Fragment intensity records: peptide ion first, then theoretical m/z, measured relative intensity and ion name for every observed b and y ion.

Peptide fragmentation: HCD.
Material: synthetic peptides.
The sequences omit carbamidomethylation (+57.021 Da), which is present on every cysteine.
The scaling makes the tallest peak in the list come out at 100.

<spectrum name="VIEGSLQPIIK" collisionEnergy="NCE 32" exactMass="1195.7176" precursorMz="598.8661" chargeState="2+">
<mass_to_charge>147.113 213.160 260.197 342.202 373.281 470.334 486.256 598.392 711.476 727.398 798.508 855.530 984.572 1097.656</mass_to_charge>
<RelativeIntensity>7.00 43.99 12.00 3.00 2.00 77.98 2.00 9.00 8.00 1.00 9.00 50.98 100.00 5.00</RelativeIntensity>
<label>"y(1)" "b(2)" "y(2)" "b(3)" "y(3)" "y(4)" "b(5)" "y(5)" "y(6)" "b(7)" "y(7)" "y(8)" "y(9)" "y(10)"</label>
</spectrum>

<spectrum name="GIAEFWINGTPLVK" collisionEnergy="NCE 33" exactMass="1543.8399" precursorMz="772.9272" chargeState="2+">
<mass_to_charge>147.113 171.113 242.150 246.181 359.265 371.193 456.318 518.261 557.366 614.387 704.340 728.430 817.424 841.514 1027.594 1174.662 1303.704 1374.742</mass_to_charge>
<RelativeIntensity>16.00 38.99 39.99 20.00 5.00 17.00 100.00 7.00 6.00 21.00 8.00 49.00 2.00 48.00 38.99 22.00 6.00 6.00</RelativeIntensity>
<label>"y(1)" "b(2)" "b(3)" "y(2)" "y(3)" "b(4)" "y(4)" "b(5)" "y(5)" "y(6)" "b(6)" "y(7)" "b(7)" "y(8)" "y(9)" "y(10)" "y(11)" "y(12)"</label>
</spectrum>

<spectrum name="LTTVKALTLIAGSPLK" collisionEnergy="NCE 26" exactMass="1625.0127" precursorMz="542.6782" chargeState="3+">
<mass_to_charge>147.113 215.139 286.674 343.216 357.250 399.758 414.763 415.255 444.282 471.305 501.303 527.847 572.340 606.390 614.387 655.924 685.424 706.448 727.471 756.972 798.508 828.519 899.556 941.603 1012.640 1054.687 1083.677</mass_to_charge>
<RelativeIntensity>3.00 12.00 3.00 12.00 10.00 1.00 2.00 2.00 6.00 5.00 47.00 3.00 100.00 5.00 4.00 2.00 39.99 20.00 8.00 11.00 6.00 23.00 3.00 47.00 3.00 2.00 2.00</RelativeIntensity>
<label>"y(1)" "b(2)" "y(6)++" "y(7)++" "y(3)" "y(8)++" "b(8)++" "b(4)" "y(4)" "b(9)++" "y(5)" "b(10)++" "y(6)" "y(12)++" "b(6)" "y(13)++" "y(7)" "y(14)++" "b(7)" "y(15)++" "y(8)" "b(8)" "y(9)" "b(9)" "y(10)" "b(10)" "y(11)"</label>
</spectrum>

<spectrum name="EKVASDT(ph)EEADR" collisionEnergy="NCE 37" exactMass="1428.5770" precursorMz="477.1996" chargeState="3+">
<mass_to_charge>175.119 258.145 290.146 357.213 361.183 490.226 619.268 630.309</mass_to_charge>
<RelativeIntensity>72.02 13.00 25.00 13.00 79.00 100.00 35.01 9.00</RelativeIntensity>
<label>"y(1)" "b(2)" "y(2)" "b(3)" "y(3)" "y(4)" "y(5)" "b(6)"</label>
</spectrum>

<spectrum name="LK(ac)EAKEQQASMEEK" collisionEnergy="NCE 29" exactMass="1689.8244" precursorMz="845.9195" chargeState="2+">
<mass_to_charge>147.113 276.155 284.197 405.198 413.239 484.277 623.271 694.308 704.325 789.377 822.366 950.425 1068.568 1079.467 1155.600 1207.562 1278.599 1407.642</mass_to_charge>
<RelativeIntensity>13.00 39.99 100.00 11.00 71.00 12.00 34.01 37.01 12.00 39.99 14.00 18.01 11.00 38.99 11.00 18.01 35.01 48.00</RelativeIntensity>
<label>"y(1)" "y(2)" "b(2)" "y(3)" "b(3)" "b(4)" "y(5)" "y(6)" "y(12)++" "y(13)++" "y(7)" "y(8)" "b(9)" "y(9)" "b(10)" "y(10)" "y(11)" "y(12)"</label>
</spectrum>

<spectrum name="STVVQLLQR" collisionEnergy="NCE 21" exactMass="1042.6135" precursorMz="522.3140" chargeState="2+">
<mass_to_charge>175.119 189.087 288.155 303.178 329.206 378.740 387.224 416.262 428.274 478.798 515.282 529.346 628.366 657.404 741.451 756.473 855.541 869.509</mass_to_charge>
<RelativeIntensity>18.99 28.00 36.01 30.00 3.00 10.00 36.01 34.01 37.99 4.00 12.00 41.99 14.00 100.00 11.00 93.99 41.99 6.00</RelativeIntensity>
<label>"y(1)" "b(2)" "b(3)" "y(2)" "y(5)++" "y(6)++" "b(4)" "y(3)" "y(7)++" "y(8)++" "b(5)" "y(4)" "b(6)" "y(5)" "b(7)" "y(6)" "y(7)" "b(8)"</label>
</spectrum>

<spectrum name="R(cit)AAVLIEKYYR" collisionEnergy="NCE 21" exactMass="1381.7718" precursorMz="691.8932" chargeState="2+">
<mass_to_charge>175.119 229.130 300.167 338.182 399.235 501.246 512.319 542.313 577.832 613.351 625.403 629.341 754.446 758.383 871.467 882.541 984.551 1083.620 1154.657 1208.667 1225.694</mass_to_charge>
<RelativeIntensity>7.00 21.00 32.01 7.00 45.00 22.00 12.00 5.00 42.99 100.00 6.00 37.01 12.00 41.99 48.00 6.00 75.98 26.00 35.01 5.00 4.00</RelativeIntensity>
<label>"y(1)" "b(2)" "b(3)" "y(2)" "b(4)" "y(3)" "b(5)" "y(8)++" "y(9)++" "y(10)++" "b(6)" "y(4)" "b(7)" "y(5)" "y(6)" "b(8)" "y(7)" "y(8)" "y(9)" "b(10)" "y(10)"</label>
</spectrum>

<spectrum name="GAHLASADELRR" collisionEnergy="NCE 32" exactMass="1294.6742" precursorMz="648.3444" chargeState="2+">
<mass_to_charge>175.119 266.125 379.209 380.209 444.304 450.246 515.786 537.278 573.347 584.315 608.315 619.834 688.374 723.342 759.411 846.443 852.385 917.480 1030.564 1121.570</mass_to_charge>
<RelativeIntensity>56.98 100.00 46.00 8.00 18.99 30.00 10.00 10.00 45.00 47.00 4.00 7.00 11.00 35.01 7.00 17.00 5.00 37.99 14.00 29.00</RelativeIntensity>
<label>"y(1)" "b(3)" "b(4)" "y(6)++" "y(3)" "b(5)" "y(9)++" "b(6)" "y(4)" "y(10)++" "b(7)" "y(11)++" "y(5)" "b(8)" "y(6)" "y(7)" "b(9)" "y(8)" "y(9)" "b(11)"</label>
</spectrum>